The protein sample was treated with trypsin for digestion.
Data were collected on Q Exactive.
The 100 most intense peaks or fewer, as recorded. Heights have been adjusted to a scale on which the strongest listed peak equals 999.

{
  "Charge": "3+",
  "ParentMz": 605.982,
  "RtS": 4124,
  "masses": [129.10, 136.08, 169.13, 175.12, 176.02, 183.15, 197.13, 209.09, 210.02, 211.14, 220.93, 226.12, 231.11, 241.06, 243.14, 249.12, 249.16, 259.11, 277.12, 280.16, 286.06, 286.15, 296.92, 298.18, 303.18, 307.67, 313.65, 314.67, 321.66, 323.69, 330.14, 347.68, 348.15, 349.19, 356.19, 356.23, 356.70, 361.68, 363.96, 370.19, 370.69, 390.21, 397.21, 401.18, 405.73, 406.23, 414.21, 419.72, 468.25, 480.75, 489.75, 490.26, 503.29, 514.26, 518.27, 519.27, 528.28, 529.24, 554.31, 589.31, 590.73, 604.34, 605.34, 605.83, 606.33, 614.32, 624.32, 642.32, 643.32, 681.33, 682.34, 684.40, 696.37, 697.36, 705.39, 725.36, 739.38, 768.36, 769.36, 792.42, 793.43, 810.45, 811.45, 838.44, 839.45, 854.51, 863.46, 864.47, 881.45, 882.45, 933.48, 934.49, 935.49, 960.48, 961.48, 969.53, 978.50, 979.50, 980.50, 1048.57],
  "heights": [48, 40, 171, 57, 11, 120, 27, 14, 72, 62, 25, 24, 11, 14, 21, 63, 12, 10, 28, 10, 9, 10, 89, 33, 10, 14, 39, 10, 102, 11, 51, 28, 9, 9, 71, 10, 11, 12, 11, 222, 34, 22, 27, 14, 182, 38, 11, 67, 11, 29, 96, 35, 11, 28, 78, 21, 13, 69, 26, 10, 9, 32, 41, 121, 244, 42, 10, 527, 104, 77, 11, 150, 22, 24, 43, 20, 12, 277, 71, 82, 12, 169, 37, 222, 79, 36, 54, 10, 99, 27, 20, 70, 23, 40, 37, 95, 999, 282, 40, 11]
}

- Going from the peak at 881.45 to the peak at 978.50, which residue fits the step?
  A difference of 97.05 is observed; it matches proline (P), residue mass 97.05.

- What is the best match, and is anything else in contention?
  IDREQPVPLSYSQQR (almost certain, 99%)

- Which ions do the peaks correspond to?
  136.08 is imm(Y) | 169.13 is PV-CO internal | 175.12 is y1 | 183.15 is PL-CO internal | 197.13 is PV internal | 211.14 is PL internal | 226.12 is QP internal | 249.12 is b4-NH3 2+ | 280.16 is PLS-H2O internal | 286.15 is y2-NH3 | 298.18 is PLS internal | 303.18 is y2 | 321.66 is b5 2+ | 361.68 is b6-NH3 2+ | 370.19 is b6 2+ | 370.69 is b6 2+ M+1 | 414.21 is y3-NH3 | 419.72 is b7 2+ | 468.25 is b8 2+ | 480.75 is y8-H2O 2+ | 489.75 is y8 2+ | 490.26 is y8 2+ M+1 | 514.26 is b4 | 518.27 is y4 | 519.27 is y4 M+1 | 529.24 is DREQ internal | 614.32 is a5 | 624.32 is b5-H2O | 642.32 is b5 | 643.32 is b5 M+1 | 681.33 is y5 | 682.34 is y5 M+1 | 739.38 is b6 | 768.36 is y6 | 769.36 is y6 M+1 | 810.45 is a7 | 811.45 is a7 M+1 | 838.44 is b7 | 839.45 is b7 M+1 | 881.45 is y7 | 882.45 is y7 M+1 | 960.48 is y8-H2O | 978.50 is y8 | 979.50 is y8 M+1 | 980.50 is y8 M+2 | 1048.57 is b9